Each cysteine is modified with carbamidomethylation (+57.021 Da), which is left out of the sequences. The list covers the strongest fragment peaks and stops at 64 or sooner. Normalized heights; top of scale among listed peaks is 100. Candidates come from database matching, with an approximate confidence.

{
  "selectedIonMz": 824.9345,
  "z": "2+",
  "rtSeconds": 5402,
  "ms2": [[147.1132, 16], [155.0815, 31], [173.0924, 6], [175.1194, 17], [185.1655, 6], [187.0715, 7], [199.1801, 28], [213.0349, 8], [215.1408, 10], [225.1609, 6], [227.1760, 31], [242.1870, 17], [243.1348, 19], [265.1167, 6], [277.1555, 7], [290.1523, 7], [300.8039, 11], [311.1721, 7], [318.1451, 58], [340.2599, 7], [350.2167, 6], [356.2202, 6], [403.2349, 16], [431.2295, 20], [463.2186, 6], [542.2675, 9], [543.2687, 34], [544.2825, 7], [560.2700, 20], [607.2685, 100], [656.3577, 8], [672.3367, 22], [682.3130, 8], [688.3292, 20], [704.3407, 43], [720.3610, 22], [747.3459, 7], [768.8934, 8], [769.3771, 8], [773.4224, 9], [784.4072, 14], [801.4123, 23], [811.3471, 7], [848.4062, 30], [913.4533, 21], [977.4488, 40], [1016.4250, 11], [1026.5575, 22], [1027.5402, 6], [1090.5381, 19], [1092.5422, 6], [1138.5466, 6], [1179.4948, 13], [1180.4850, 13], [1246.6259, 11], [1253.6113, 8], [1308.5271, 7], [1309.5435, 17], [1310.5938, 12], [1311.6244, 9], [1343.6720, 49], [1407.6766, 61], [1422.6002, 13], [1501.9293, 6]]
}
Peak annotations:
- 175.1194: y1 +R
- 607.2685: y5
- 720.3610: y6 +L
- 848.4062: y7 +Q
- 977.4488: y8 +E
- 1090.5381: y9 +L
- 1253.6113: y10 +Y
- 1407.6766: y12 +PG
- 704.3407: y12++
- 242.1870: b2 +LK
- 543.2687: y5-CH4SO
- 656.3577: y6-CH4SO
- 913.4533: y8-CH4SO
- 1246.6259: y11-CH4SO
- 1343.6720: y12-CH4SO
- 225.1609: b2-NH3
- 318.1451: internal PGY
- 431.2295: internal PGYL
- 463.2186: internal GYLE
- 560.2700: internal PGYLE
- 688.3292: internal PGYLEQ
Candidates:
1. LKPGYLEQLPGM(ox)MR | 50%
2. LKPGYLEQLPGMM(ox)R | 50%
These differ only in where the modification sits.
Measured neutral mass: 1647.854 Da

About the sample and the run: Species of origin: Rattus norvegicus. The enzyme used for digestion was trypsin. Acquisition: HCD on Q Exactive.